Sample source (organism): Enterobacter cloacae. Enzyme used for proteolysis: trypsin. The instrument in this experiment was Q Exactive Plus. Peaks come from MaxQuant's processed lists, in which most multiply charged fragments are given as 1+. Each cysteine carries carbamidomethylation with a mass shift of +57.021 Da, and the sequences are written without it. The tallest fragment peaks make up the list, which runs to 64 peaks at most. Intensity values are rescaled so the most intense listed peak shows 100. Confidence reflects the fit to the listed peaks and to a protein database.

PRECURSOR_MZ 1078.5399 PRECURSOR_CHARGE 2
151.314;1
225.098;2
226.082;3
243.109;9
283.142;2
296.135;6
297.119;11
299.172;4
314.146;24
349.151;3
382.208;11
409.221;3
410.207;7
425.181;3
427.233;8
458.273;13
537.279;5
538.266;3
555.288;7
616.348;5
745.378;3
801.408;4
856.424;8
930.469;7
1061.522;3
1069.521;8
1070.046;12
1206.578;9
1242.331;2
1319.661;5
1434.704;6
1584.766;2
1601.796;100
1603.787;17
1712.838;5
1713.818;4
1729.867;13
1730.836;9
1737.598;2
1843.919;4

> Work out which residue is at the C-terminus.
Arginine (R).

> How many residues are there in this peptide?
20 amino acid residues.

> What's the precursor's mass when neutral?
2155.065 Da. Working: subtract the proton mass 1.00728 from the m/z, then multiply by 2.

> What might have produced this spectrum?
- QNAIQPANLEFNAEGTPVSR - secure, 99%

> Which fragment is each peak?
225.098 = b2-H2O, 226.082 = b2-NH3, 243.109 = b2, 283.142 = internal PAN, 296.135 = b3-H2O, 297.119 = b3-NH3, 299.172 = internal NAI, 314.146 = b3, 409.221 = b4-H2O, 410.207 = b4-NH3, 427.233 = b4, 458.273 = y4, 537.279 = b5-H2O, 538.266 = b5-NH3, 555.288 = b5, 616.348 = y6, 745.378 = y7, 801.408 = y15++, 856.424 = y16-H2O++, 930.469 = y9, 1061.522 = b10-H2O, 1069.521 = prec-H2O++, 1070.046 = prec-NH3++, 1206.578 = y11, 1319.661 = y12, 1584.766 = y15-NH3, 1601.796 = y15, 1712.838 = y16-NH3, 1729.867 = y16

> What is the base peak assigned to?
m/z 1601.796 is labelled y15, which refers to the last 15 residues (PANLEFNAEGTPVSR), charge 1+.

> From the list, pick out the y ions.
y4, y6, y7, y9, y11, y12, y15 and y16.